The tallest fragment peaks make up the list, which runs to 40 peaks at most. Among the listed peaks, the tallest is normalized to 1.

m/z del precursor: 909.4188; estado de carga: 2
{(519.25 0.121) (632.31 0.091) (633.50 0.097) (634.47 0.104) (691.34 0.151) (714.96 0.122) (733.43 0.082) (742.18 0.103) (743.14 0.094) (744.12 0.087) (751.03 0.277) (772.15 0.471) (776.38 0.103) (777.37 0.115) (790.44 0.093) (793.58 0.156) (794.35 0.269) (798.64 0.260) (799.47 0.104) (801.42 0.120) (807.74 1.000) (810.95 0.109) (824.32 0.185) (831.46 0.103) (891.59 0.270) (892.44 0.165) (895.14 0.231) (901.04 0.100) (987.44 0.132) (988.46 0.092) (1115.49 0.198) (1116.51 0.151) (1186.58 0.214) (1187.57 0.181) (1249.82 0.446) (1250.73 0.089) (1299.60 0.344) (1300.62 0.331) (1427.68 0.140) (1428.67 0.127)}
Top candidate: ISDAEERGEQALQDAW [0.99]
Calculated monoisotopic mass: 1816.8228 Da
Bonds covered: 8 of 15
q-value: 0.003
Species: Homo sapiens
Order taken from the database: I1-R7, G8-E9
Assignments:
| m/z | ion |
|---|---|
| 519.25 | y(4) |
| 632.31 | y(5) |
| 772.15 | b(14) 2+ |
| 801.42 | b(7) |
| 807.74 | b(15) 2+ |
| 831.46 | y(7) |
| 987.44 | b(9) |
| 988.46 | b(9) isotope |
| 1115.49 | b(10) |
| 1116.51 | b(10) isotope |
| 1186.58 | b(11) |
| 1187.57 | b(11) isotope |
| 1299.60 | b(12) |
| 1300.62 | b(12) isotope |
| 1427.68 | b(13) |
| 1428.67 | b(13) isotope |

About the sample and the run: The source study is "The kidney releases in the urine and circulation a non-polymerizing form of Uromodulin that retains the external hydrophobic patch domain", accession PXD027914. Derived from Homo sapiens. Experimental condition: method: Orbitrap Fusion Lumos, chymotrypsin digest, CID. Protease: chymotrypsin. Dissociation method: CID. Fragments were measured at unit resolution, so match them within 0.5 m/z.